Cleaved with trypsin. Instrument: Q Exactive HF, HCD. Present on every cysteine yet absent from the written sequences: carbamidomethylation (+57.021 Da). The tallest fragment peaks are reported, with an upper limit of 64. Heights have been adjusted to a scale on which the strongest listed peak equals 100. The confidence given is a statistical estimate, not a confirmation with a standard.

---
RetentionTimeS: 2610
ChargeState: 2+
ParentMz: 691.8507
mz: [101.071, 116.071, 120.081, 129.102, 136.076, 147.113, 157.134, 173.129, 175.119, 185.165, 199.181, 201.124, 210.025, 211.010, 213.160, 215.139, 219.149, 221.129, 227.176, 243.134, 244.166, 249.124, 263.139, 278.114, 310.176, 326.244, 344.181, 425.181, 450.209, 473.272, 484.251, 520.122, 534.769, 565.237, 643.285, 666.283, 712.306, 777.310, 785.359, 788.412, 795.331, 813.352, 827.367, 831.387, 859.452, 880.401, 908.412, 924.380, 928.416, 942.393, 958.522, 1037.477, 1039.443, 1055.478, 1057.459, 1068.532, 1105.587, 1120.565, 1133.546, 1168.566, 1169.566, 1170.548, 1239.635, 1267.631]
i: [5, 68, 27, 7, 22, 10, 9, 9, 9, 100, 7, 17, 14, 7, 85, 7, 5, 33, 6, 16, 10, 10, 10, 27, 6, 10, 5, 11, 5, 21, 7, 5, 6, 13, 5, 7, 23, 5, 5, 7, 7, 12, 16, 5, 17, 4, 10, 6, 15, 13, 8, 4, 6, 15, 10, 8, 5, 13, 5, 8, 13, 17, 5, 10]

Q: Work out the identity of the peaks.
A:
a2	185.165
b2	213.160
y1	116.071
F immonium	120.081
y6-18	712.306
y10	1170.548
y7	827.367
int IE	243.134
y8	928.416
b10	1120.565
int PSHQD	565.237
y9	1057.459
b11	1267.631
b3	326.244
y2	263.139
int LI-28	199.181
int IE-28	215.139
int LI	227.176
y9-18	1039.443
int IET	344.181
Q immonium	101.071
int PSHQ	450.209
y5	643.285
a11	1239.635

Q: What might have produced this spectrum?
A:
1. VLIETPSHQDFP (firm, 99%)

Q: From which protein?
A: Slr6042 protein (slr6042, Q6YRW2), residues 534 to 545.

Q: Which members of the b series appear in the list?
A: b2, b3, b10 and b11.

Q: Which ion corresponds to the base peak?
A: m/z 185.165, ion a2, the first 2 residues (VL), charge 1+, minus CO.

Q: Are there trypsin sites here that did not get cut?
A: Zero missed sites.